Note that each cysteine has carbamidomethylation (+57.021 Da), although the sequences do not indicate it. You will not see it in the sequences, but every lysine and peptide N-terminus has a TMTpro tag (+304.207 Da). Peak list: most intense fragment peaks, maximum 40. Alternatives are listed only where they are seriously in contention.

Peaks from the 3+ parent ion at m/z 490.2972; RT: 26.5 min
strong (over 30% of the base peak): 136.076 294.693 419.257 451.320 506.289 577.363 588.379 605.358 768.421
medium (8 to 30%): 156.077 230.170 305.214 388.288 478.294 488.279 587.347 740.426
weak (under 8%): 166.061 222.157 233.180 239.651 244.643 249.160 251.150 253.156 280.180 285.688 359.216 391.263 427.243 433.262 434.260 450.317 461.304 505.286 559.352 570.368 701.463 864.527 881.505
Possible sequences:
- NSVYIHK (confidence 0.99)
Molecular formula: C55[13C]14H111N13[15N]4O17
Precursor error: +0.2 ppm
Intensity explained: 86%
Protein: Pleckstrin homology domain-containing family D member 1 (Plekhd1, B1WBU8)
Position in protein: 422-428
Measured neutral mass: 1467.870 Da
Order taken from the database: none
Interpreted peaks: imm(Y) at 136.076; int IH at 251.150; y2^2 at 294.693; cleaved tag at 305.214; a1 at 391.263; b1 at 419.257; y1 at 451.320; a2 at 478.294; b2-18 at 488.279; b2 at 506.289; y2-18 at 570.368; a3 at 577.363; b3-18 at 587.347; y2 at 588.379; b3 at 605.358; y3 at 701.463; a4 at 740.426; b4 at 768.421; y4 at 864.527; b5 at 881.505

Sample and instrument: The biological material was derived from Rattus norvegicus. Proteolysis was carried out with trypsin. Setup: Orbitrap Fusion, HCD.